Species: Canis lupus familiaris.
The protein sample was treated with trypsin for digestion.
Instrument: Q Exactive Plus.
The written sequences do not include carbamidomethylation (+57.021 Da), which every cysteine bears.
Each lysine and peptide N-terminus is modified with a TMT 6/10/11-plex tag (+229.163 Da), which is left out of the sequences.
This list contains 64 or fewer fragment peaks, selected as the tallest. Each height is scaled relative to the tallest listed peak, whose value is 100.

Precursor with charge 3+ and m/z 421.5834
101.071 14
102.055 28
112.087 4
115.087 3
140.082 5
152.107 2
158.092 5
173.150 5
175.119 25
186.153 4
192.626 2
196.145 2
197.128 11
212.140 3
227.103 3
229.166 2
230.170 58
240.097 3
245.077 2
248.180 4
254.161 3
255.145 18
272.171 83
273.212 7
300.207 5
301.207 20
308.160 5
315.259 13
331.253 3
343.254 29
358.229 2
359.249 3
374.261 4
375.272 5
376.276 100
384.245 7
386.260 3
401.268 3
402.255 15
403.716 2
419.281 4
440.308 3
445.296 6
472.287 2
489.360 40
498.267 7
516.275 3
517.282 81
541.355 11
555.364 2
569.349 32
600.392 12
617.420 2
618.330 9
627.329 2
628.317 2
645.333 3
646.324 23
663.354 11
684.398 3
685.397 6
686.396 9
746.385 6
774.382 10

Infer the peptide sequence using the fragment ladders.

The neutral mass is 1261.728 Da for the 3+ precursor at m/z 421.5834.

Take water plus a proton (19.018) as the start and read the y series from the C-terminus:
y1 376.276: +357.258 = K(+229.16)
y2 489.360: +113.084 = L/I
y3 617.420: +128.060 = Q
From the end of the y ladder to the whole peptide (MH+): 645.32 = an unresolved gap

Stepping through the b ions from the N-terminus, beginning from a proton (1.007):
b1 301.207: +300.200 = A with the terminal +229.16
b2 402.255: +101.048 = T
b3 517.282: +115.027 = D
b4 646.324: +129.042 = E
b5 774.382: +128.058 = Q
Taking water and the last b ion from MH+ leaves 470.34 = perhaps K(+229.16) + L/I (order unknown)

The peptide comes out as ATDEQLK, calculated mass 1261.728 Da. The mass differences alone cannot distinguish L from I.

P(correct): 99%
Explained peaks: 101.071 -> imm Q, 102.055 -> imm E, 230.170 -> whole tag, 245.077 -> internal DE, 273.212 -> a1, 301.207 -> b1, 359.249 -> y1-NH3, 374.261 -> a2, 376.276 -> y1, 384.245 -> b2-H2O, 402.255 -> b2, 489.360 -> y2, 517.282 -> b3, 600.392 -> y3-NH3, 617.420 -> y3, 618.330 -> a4, 628.317 -> b4-H2O, 646.324 -> b4, 746.385 -> a5, 774.382 -> b5